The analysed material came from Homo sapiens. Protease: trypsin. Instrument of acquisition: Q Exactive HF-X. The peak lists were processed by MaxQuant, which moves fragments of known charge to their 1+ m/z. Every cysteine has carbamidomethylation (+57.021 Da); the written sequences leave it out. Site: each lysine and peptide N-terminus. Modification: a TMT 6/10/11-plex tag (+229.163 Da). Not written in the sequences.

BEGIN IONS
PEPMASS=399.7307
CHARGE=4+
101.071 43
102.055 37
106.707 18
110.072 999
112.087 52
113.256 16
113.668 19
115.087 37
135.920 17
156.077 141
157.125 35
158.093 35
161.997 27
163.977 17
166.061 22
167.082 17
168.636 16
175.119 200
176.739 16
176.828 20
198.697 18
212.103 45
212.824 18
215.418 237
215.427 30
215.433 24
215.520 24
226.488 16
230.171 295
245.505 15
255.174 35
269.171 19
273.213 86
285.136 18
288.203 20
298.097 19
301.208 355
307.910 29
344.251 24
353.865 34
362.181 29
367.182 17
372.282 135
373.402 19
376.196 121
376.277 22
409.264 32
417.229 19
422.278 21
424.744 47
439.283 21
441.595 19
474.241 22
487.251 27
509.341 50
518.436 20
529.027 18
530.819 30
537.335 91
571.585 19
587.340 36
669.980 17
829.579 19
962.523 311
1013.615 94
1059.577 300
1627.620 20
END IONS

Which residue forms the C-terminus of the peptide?
R = arginine.

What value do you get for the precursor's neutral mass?
1594.894 Da. Working: subtract the proton mass 1.00728 from the m/z, then multiply by 4.

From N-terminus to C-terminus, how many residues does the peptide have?
Length: 10 residues.

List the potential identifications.
AVHPNKDNSR
Match confidence: 0.99

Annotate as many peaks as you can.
{"110.072": "imm. H", "112.087": "imm. R-17", "158.093": "y(1)-17", "175.119": "y(1)", "212.103": "internal PN", "230.171": "whole tag", "269.171": "b(3)(2+)", "273.213": "a(1)", "301.208": "b(1)", "353.865": "y(7)(3+)", "372.282": "a(2)", "376.196": "y(3)", "424.744": "y(5)(2+)", "509.341": "a(3)", "537.335": "b(3)", "587.340": "internal NKD", "962.523": "y(6)", "1059.577": "y(7)"}

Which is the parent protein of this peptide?
Disabled homolog 2-interacting protein (DAB2IP, Q5VWQ8), residues 200 to 209.

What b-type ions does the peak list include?
b1 and b3.